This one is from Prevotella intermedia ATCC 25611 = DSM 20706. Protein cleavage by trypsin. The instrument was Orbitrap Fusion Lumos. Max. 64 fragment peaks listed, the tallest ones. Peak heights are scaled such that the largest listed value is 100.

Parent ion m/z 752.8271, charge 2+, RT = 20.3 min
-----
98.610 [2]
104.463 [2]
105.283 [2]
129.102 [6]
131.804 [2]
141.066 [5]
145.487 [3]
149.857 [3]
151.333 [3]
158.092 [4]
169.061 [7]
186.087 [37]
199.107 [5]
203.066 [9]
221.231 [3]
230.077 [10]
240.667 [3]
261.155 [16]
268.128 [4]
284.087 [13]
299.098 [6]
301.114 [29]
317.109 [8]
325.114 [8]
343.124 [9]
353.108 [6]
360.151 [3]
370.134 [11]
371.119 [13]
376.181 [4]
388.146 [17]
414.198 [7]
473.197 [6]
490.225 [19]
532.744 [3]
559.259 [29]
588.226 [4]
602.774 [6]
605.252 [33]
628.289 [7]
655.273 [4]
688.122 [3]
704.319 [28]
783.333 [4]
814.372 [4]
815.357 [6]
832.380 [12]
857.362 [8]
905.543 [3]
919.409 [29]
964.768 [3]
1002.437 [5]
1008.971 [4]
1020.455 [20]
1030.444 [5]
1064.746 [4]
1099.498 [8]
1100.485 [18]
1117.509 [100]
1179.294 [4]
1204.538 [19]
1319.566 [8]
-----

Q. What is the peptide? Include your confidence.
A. ANDSPTSQVDNDNK
Posterior probability: 99%

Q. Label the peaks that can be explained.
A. 129.102 is y1-H2O, 158.092 is a2, 169.061 is b2-NH3, 186.087 is b2, 199.107 is int. PT, 203.066 is int. DS, 230.077 is int. ND, 261.155 is y2, 284.087 is b3-NH3, 299.098 is int. NDS-H2O, 301.114 is b3, 317.109 is int. NDS, 360.151 is a4, 370.134 is b4-H2O, 371.119 is b4-NH3, 376.181 is y3, 388.146 is b4, 414.198 is int. PTSQ, 473.197 is y4-NH3, 490.225 is y4, 559.259 is y10^2+, 588.226 is y5-NH3, 602.774 is y11^2+, 605.252 is y5, 628.289 is int. PTSQVD, 655.273 is b7-H2O, 704.319 is y6, 814.372 is y7-H2O, 815.357 is y7-NH3, 832.380 is y7, 919.409 is y8, 1002.437 is y9-H2O, 1020.455 is y9, 1099.498 is y10-H2O, 1100.485 is y10-NH3, 1117.509 is y10, 1204.538 is y11, 1319.566 is y12